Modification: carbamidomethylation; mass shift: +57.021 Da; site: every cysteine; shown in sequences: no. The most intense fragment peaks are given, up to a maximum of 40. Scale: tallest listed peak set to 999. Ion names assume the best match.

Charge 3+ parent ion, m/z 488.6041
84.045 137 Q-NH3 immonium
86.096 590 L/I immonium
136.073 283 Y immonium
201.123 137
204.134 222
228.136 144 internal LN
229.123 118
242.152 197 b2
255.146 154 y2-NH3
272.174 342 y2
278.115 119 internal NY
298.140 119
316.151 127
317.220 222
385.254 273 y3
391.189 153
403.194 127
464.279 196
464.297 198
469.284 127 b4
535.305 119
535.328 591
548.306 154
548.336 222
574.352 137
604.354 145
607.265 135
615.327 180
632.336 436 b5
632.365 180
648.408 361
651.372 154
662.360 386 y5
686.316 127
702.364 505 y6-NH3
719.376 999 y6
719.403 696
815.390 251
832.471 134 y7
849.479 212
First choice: LQLNYLGNYIPR, very strong, 99%
Formula: C68H106N18O18
Theoretical neutral mass: 1462.7932 Da
Mass error: -1.9 ppm
Intensity explained: 48%
Bonds covered: 7 of 11
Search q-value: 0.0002
Protein match: Procollagen-lysine,2-oxoglutarate 5-dioxygenase 1 (PLOD1, Q02809)
Organism: Homo sapiens

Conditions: Origin (species): Homo sapiens. Deep one-shot shotgun proteome profiling of an adult human dermal fibroblast cell line using a two-meter monolithic silica C18 capillary column without prefractionation. Triplicate measurements were merged to build a customised protein database for a project on iPS cells. Enzyme: trypsin. Spectrometer: TripleTOF 5600.